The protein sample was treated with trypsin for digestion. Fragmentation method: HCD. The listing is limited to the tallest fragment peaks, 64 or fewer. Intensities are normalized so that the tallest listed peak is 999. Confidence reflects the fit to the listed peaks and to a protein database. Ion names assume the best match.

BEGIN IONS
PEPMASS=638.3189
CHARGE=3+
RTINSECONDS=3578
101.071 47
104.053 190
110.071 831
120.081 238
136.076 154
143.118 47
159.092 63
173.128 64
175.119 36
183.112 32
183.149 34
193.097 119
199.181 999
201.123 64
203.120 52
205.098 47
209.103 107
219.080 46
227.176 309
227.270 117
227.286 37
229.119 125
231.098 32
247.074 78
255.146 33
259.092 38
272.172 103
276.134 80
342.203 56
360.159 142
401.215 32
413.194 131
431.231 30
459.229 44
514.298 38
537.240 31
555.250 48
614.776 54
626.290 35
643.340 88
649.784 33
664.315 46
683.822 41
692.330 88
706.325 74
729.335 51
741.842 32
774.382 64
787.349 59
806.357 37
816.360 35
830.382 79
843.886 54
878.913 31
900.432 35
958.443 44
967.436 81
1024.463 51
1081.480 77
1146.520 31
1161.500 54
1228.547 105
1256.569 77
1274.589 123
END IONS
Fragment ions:
- 101.071: immonium Q
- 104.053: immonium M
- 110.071: immonium H
- 120.081: immonium F
- 159.092: immonium W
- 199.181: a2
- 201.123: int. LD-CO
- 205.098: y1
- 209.103: int. HA
- 219.080: int. DM-CO
- 227.176: b2
- 229.119: int. LD
- 247.074: int. DM
- 276.134: y2
- 342.203: int. ILD
- 360.159: int. LDM
- 413.194: y3
- 459.229: int. LDMV
- 614.776: y10^2
- 664.315: y11^2
- 729.335: y6
- 787.349: y13^2
- 830.382: y7
- 843.886: y14^2
- 900.432: y15^2
- 967.436: y8
- 1081.480: y9
- 1228.547: y10
Suggested sequence: IILDMVFNHTSTQHAW
Confidence: 99%
Close rivals: none
Cleavages seen: 12 of 15
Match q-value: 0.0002
Observed mass: 1911.935 Da
Order not shown by the fragments: D4-M5, S11-Q13